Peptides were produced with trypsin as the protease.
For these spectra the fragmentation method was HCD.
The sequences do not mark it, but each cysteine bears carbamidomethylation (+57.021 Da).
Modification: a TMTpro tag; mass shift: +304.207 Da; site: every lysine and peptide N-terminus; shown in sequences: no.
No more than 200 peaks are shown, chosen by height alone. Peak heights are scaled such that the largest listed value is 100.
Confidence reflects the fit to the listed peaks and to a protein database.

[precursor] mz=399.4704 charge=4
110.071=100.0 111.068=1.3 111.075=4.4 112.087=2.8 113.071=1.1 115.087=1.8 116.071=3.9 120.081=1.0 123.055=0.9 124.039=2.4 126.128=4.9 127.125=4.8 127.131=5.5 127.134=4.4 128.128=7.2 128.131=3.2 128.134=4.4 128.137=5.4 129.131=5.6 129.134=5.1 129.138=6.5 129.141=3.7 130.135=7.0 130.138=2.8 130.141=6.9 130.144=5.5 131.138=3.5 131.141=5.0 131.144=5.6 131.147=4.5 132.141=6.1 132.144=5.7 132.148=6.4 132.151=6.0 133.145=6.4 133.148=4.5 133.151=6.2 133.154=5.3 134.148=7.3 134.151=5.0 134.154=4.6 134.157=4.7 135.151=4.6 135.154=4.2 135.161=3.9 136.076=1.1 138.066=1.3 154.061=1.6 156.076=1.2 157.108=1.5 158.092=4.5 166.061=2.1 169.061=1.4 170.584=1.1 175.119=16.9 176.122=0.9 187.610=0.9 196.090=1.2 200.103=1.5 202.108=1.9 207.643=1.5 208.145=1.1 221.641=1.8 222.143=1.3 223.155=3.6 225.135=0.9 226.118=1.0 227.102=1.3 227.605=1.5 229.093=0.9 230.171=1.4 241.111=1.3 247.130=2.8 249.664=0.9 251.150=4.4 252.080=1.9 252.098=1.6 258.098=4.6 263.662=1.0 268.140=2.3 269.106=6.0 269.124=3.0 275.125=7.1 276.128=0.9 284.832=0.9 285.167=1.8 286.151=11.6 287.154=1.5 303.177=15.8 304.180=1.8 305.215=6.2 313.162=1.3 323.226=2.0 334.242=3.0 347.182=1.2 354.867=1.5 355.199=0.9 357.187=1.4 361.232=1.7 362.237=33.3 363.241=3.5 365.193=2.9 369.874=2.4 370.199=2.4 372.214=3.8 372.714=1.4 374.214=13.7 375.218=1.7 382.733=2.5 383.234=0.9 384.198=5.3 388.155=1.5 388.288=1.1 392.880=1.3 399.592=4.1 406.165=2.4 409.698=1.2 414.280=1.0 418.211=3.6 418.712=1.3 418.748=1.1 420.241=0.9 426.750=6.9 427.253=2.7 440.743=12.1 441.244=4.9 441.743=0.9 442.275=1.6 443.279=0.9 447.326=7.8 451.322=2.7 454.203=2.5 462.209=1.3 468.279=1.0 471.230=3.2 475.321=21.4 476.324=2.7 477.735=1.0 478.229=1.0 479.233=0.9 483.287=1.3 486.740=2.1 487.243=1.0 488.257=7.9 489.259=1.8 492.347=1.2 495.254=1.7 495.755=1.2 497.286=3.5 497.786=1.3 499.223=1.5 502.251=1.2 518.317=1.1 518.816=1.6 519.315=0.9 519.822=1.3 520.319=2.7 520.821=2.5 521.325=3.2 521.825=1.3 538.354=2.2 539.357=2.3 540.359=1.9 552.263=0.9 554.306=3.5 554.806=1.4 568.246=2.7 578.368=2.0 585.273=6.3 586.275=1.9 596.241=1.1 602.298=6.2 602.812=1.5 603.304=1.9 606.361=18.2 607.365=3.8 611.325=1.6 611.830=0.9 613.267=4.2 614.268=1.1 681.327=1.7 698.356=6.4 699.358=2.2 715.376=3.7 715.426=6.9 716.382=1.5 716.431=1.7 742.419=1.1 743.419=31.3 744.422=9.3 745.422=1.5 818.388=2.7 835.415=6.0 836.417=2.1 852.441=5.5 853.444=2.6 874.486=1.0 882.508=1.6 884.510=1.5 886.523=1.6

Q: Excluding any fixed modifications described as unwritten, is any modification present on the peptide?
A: No reportable modification.

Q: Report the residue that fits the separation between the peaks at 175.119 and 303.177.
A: The residue mass of glutamine (Q) is 128.059, which matches the gap of 128.058.

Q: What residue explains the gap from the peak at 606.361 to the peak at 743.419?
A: A residue mass of 137.059, that of histidine (H), matches the observed gap of 137.058.

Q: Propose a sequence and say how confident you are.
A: GLMHHLNNAQR
ID confidence: almost certain
Next best: -

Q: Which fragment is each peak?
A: 110.07 = imm. H, 362.24 = b1, 743.42 = b4, 475.32 = b2, 606.36 = b3, 175.12 = y1, 303.18 = y2, 374.21 = y3, 440.74 = b5(2+), 286.15 = y2-NH3, 744.42 = b4 M+1, 488.26 = y4, 447.33 = a2, 134.15 = reporter ion, 128.13 = reporter ion, 275.13 = int. HH, 130.14 = reporter ion, 130.14 = reporter ion, 715.43 = a4, 129.14 = reporter ion, 132.15 = reporter ion, 133.15 = reporter ion, 698.36 = y6-NH3, 585.27 = y5-NH3, 602.30 = y5, 305.22 = whole tag, 133.15 = reporter ion, 132.14 = reporter ion, 132.15 = reporter ion, 269.11 = int. MH, 835.42 = y7-NH3, 132.14 = reporter ion, 131.14 = reporter ion, 129.13 = reporter ion, 130.14 = reporter ion, 127.13 = reporter ion, 852.44 = y7, 128.14 = reporter ion, 133.15 = reporter ion, 129.13 = reporter ion, 131.14 = reporter ion, 134.15 = reporter ion, 441.24 = b5(2+) M+1, 126.13 = reporter ion, 127.13 = reporter ion, 134.16 = reporter ion, 134.15 = reporter ion, 135.15 = reporter ion, 133.15 = reporter ion, 158.09 = y1-NH3, 131.15 = reporter ion, 127.13 = reporter ion, 111.08 = imm. H M+1, 128.13 = reporter ion, 251.15 = int. HL, 135.15 = reporter ion, 135.16 = reporter ion, 372.21 = b4(2+), 607.37 = b3 M+1, 129.14 = reporter ion, 418.21 = y7-NH3(2+), 223.16 = int. HL-CO, 554.31 = b7(2+), 131.14 = reporter ion, 363.24 = b1 M+1, 497.29 = b6(2+), 128.13 = reporter ion, 471.23 = y4-NH3, 334.24 = a1, 365.19 = int. HLN, 130.14 = reporter ion, 112.09 = imm. R-NH3, 247.13 = int. HH-CO, 476.32 = b2 M+1, 853.44 = y7 M+1, 369.87 = b7(3+), 406.17 = int. MHH, 699.36 = y6-NH3 M+1, 836.42 = y7-NH3 M+1, 486.74 = y8-NH3(2+), 578.37 = a3, 603.30 = y5 M+1, 586.28 = y5-NH3 M+1, 489.26 = y4 M+1, 304.18 = y2 M+1, 285.17 = y2-H2O, 375.22 = y3 M+1, 716.43 = a4 M+1, 495.25 = y8(2+), 611.33 = b8(2+), 157.11 = y1-H2O, 200.10 = int. AQ, 287.15 = y2-NH3 M+1, 602.81 = b8-NH3(2+), 745.42 = b4 M+2, 372.71 = b4(2+) M+1, 357.19 = y3-NH3, 554.81 = b7(2+) M+1, 241.11 = int. MH-CO, 497.79 = b6(2+) M+1, 418.71 = y7-NH3(2+) M+1, 502.25 = int. HHLN, 495.76 = y8(2+) M+1, 487.24 = y8-NH3(2+) M+1, 176.12 = y1 M+1, 479.23 = int. HLNN, 276.13 = int. HH M+1, 187.61 = y3(2+), 229.09 = int. NN, 441.74 = b5(2+) M+2, 552.26 = y9-NH3(2+), 611.83 = b8(2+) M+1

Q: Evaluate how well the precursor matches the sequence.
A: Theoretical m/z 399.4693; mass error +2.6 ppm.

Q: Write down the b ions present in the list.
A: b1, b2, b3, b4, b5, b6, b7 and b8.

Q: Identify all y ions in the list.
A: y1, y2, y3, y4, y5, y7 and y8.

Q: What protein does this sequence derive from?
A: Isoform MEF2DA0 of Myocyte-specific enhancer factor 2D (MEF2D, Q14814-4), residues 280 to 290.